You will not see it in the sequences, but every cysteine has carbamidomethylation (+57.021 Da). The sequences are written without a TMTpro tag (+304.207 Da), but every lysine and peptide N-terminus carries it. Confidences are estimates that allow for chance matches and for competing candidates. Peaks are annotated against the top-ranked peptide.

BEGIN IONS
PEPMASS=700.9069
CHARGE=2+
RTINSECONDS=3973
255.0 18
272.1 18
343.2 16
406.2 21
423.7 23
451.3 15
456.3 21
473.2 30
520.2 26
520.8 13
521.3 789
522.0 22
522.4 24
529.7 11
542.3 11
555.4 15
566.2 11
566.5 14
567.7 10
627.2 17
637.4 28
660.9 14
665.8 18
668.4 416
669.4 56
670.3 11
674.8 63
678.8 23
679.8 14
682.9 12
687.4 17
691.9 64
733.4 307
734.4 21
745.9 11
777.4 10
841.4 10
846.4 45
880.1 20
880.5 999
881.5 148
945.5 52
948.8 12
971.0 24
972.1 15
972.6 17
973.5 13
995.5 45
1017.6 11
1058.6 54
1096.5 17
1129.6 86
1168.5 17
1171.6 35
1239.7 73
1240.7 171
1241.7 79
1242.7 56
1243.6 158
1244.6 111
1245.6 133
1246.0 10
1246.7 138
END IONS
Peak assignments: 272.1: y2; 343.2: y3; 456.3: y4; 668.4: y6; 880.5: y8; 995.5: y9; 406.2: b1; 521.3: b2; 733.4: b4; 846.4: b5; 945.5: b6; 1058.6: b7; 1129.6: b8; 691.9: parent-H2O^2; 669.4: y6 13C; 734.4: b4 13C; 881.5: y8 13C
ID: TDPDLVLAPR
Assignment confidence: near certain, 99%
Not ruled out: -
Modifications: only the fixed ones; Error: -0.2 ppm; Share of listed intensity explained: 66%; Bonds covered: 7 of 9; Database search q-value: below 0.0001; Protein: PIG-L family deacetylase (KY5_0154c, A0A291Q0R6); Protein positions: 101-110; Species: Streptomyces formicae; Order not fixed by the main ion series: P3-D4, P9-R10

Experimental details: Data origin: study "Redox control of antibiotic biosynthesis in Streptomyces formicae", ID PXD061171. Biological source: Streptomyces formicae. Experimental condition: material: whole-cell biomass; medium: SFM agar; time: 5 days growth. Protease for the digest: trypsin. Fragmentation was carried out by CID, with Orbitrap Eclipse as the instrument. Fragment m/z values are accurate only to about 0.5.